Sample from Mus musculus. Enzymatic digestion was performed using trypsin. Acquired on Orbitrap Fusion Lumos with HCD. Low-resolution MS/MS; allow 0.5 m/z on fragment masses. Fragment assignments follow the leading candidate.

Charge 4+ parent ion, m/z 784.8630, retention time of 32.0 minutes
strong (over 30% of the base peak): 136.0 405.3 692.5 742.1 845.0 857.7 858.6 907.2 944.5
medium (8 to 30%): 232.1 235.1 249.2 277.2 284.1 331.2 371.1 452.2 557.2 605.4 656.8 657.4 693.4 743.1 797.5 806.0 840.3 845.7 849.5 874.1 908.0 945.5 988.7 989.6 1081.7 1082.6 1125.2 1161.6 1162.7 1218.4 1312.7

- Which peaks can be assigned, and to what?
  immonium Y	136.0
a2	249.2
b2	277.2
b3	405.3
y4	452.2
b5	605.4
y12^2	656.8
y13^2	692.5
y14^2	742.1
y15^2	806.0
y24^3	845.0
y16^2	857.7
y25^3	874.1
y17^2	907.2
y8	944.5
y8 isotope	945.5
y18^2	988.7
y20^2 or y9	1081.7
y21^2	1125.2
b11	1161.6
b11 isotope	1162.7
y23^2	1218.4
y12	1312.7

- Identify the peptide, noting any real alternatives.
  LYQLSPADSGEYVCQVAGSSHPEHEASFK (prob. 99%)

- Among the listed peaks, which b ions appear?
  b2, b3, b5 and b11.

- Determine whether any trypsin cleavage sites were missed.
  No, none.